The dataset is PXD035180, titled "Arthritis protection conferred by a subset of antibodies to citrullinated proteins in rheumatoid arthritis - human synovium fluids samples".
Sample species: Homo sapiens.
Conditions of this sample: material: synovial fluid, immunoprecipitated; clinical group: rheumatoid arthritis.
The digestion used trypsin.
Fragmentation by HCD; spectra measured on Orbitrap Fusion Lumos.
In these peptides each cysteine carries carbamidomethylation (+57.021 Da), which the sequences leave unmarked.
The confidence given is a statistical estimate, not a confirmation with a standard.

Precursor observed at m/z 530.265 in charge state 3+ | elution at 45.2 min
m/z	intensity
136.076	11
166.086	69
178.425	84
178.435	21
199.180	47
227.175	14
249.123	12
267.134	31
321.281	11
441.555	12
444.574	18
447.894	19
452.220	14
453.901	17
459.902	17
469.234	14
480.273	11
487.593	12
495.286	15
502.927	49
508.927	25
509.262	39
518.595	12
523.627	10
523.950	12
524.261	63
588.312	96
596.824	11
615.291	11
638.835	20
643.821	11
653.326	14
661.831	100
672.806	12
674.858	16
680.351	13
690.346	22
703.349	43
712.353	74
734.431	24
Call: LLDHRVPQTDM(+15.99)TF (very strong)
Share of listed intensity explained: 54%
Bonds covered: 6 of 12
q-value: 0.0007
From protein: Apolipoprotein B-100 (APOB, P04114)
Location: 1211-1223
Measured neutral mass: 1587.773 Da
Cleavage: one end was not made by the enzyme
Order not fixed by the main ion series: D3-V6, P7-Q8, T9-D10
Interpreted peaks:
136.076	11	?
166.086	69	y(1)
178.425	84	?
178.435	21	?
199.180	47	a(2)
227.175	14	b(2)
249.123	12	y(2)-H2O
267.134	31	y(2)
321.281	11	?
441.555	12	?
444.574	18	?
447.894	19	?
452.220	14	?
453.901	17	?
459.902	17	?
469.234	14	?
480.273	11	b(8)²⁺
487.593	12	?
495.286	15	?
502.927	49	?
508.927	25	?
509.262	39	?
518.595	12	?
523.627	10	?
523.950	12	?
524.261	63	parent-H2O³⁺
588.312	96	b(10)²⁺
596.824	11	?
615.291	11	y(10)-H2O²⁺
638.835	20	?
643.821	11	?
653.326	14	?
661.831	100	b(11)²⁺
672.806	12	y(11)-H2O²⁺
674.858	16	?
680.351	13	?
690.346	22	?
703.349	43	b(12)-H2O²⁺
712.353	74	b(12)²⁺
734.431	24	b(6)